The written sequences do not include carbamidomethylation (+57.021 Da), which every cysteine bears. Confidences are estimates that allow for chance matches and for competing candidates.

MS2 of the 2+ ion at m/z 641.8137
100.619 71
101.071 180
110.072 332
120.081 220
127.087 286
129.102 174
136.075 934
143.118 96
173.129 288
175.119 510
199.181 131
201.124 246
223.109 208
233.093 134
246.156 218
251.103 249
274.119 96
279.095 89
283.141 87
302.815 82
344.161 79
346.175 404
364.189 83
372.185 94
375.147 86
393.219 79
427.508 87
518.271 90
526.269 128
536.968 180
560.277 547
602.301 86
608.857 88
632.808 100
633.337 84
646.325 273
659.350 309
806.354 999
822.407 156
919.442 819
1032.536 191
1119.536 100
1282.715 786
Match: YSLLCQNTQR (99%)
Modifications: only the fixed ones; Chemical formula: C53H87N17O18S; Calculated monoisotopic mass: 1281.6136 Da; Error: -0.6 ppm; Matched intensity: 61%; Bond coverage: 7 of 9; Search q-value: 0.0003; Order taken from the database: N7-Q9
What each peak is: 175.119 is y1, 518.271 is y4, 646.325 is y5, 806.354 is y6, 919.442 is y7, 1032.536 is y8, 1119.536 is y9, 560.277 is y9^2, 251.103 is b2, 364.189 is b3, 233.093 is b2-H2O, 346.175 is b3-H2O, 223.109 is a2, 632.808 is prec-H2O^2, 173.129 is int. SL-CO, 201.124 is int. SL, 101.071 is imm(Q), 136.075 is imm(Y)

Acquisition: Species: Pseudomonas aeruginosa BWHPSA046. The sample: strain: PAO1; material: total cell lysate; extract: streptavidin enrichment of desthiobiotin-clicked proteins. Enzymatic digestion was performed using trypsin. The instrument used was Q Exactive Plus. Charge deconvolution was applied to those fragments whose charge was readable.